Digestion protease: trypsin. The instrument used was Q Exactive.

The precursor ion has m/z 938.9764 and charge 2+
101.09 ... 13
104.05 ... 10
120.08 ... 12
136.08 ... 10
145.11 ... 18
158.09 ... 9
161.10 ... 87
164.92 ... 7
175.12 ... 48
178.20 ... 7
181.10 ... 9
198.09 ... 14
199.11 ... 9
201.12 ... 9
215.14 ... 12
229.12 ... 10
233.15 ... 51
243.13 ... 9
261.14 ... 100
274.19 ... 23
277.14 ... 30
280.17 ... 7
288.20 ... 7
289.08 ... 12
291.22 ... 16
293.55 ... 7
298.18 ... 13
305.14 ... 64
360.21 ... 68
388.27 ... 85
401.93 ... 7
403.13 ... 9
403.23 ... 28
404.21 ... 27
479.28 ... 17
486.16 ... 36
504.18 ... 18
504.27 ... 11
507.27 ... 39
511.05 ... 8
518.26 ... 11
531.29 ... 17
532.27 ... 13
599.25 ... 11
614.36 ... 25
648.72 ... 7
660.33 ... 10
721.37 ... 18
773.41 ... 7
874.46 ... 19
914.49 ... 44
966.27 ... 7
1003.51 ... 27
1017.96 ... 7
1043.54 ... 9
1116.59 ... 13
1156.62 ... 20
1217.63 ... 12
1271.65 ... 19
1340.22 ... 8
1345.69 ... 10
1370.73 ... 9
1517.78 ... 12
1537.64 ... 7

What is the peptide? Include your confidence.
1. (itraq4)-C(cam)VQQTIETIEENIR: 99%

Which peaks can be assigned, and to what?
145.11 (cleaved tag); 158.09 (y1-NH3); 175.12 (y1); 277.14 (a1); 288.20 (y2); 305.14 (b1); 404.21 (b2); 504.27 (a3); 531.29 (y4); 532.27 (b3); 660.33 (b4); 773.41 (y6); 874.46 (b6); 1003.51 (b7); 1116.59 (y9); 1217.63 (b9); 1345.69 (y11)

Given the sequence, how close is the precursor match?
The error is -5.3 ppm relative to the theoretical m/z of 938.9814.

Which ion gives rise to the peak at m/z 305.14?
m/z 305.14 = b1; the first residue (C), charge 1+.

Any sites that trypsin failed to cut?
Missed cleavages: none.

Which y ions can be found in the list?
y1, y2, y4, y6, y9 and y11.